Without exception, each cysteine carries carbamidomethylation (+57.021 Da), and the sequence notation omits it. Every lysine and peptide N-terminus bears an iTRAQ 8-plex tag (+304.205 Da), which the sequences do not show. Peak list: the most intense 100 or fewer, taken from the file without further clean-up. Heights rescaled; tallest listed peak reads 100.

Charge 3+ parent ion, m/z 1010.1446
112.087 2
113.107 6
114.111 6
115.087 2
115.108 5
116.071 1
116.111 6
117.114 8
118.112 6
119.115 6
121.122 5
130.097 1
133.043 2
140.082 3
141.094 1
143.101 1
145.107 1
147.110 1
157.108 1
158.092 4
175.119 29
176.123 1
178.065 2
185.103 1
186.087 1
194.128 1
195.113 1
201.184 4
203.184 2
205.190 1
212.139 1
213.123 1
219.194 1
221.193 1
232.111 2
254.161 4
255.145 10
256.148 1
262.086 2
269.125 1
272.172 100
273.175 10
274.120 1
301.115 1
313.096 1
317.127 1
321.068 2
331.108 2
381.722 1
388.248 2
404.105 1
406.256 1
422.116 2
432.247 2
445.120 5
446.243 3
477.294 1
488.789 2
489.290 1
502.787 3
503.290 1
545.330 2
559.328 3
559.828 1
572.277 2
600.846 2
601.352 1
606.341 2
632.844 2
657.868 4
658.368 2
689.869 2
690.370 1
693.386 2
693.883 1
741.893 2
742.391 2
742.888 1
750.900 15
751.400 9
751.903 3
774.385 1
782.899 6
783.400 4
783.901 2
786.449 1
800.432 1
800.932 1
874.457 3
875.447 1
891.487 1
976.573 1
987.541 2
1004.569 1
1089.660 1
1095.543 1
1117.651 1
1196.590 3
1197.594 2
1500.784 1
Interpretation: TAERELLM(ox)NADVICCTCVGAGDPR
Probability: 99%
Mods: oxidation on M8 | Error: -2.3 ppm | Matched intensity: 73% | Bond coverage: 13 of 23 | Observed mass: 3027.412 Da
Marked peaks:
  175.12 y1
  272.17 y2
  572.28 y6
  406.26 b1
  477.29 b2
  606.34 b3
  381.72 b4++
  891.49 b5
  446.24 b5++
  1004.57 b6
  502.79 b6++
  1117.65 b7
  559.33 b7++
  632.84 b8++
  689.87 b9++
  782.90 b11++
  157.11 y1-H2O
  158.09 y1-NH3
  254.16 y2-H2O
  255.15 y2-NH3
  874.46 b5-NH3
  987.54 b6-NH3
  1500.78 b11-CH4SO
  774.39 b11-NH3++
  976.57 a6
  1089.66 a7
  186.09 internal-NA
  262.09 internal-M(ox)N
  274.12 internal-IC
  301.12 internal-NAD
  317.13 internal-CVG
  321.07 internal-CC
  404.11 internal-CCT-H2O
  422.12 internal-CCT
  112.09 Imm-R-NH3
  133.04 Imm-C(cam)
  113.11 tag reporter
  114.11 tag reporter
  115.11 tag reporter
  116.11 tag reporter
  117.11 tag reporter
  118.11 tag reporter
  119.12 tag reporter
  121.12 tag reporter
  176.12 y1 isotope
  256.15 y2-NH3 isotope
  273.18 y2 isotope
  503.29 b6++ isotope
  559.83 b7++ isotope
  690.37 b9++ isotope
  783.40 b11++ isotope
  783.90 b11++ 2nd isotope
  875.45 b5-NH3 isotope

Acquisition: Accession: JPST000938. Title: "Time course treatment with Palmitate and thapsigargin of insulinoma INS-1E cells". This sample is of Rattus rattus origin. Proteolysis: trypsin. The spectra come from LTQ Orbitrap Velos, and fragmentation was by HCD.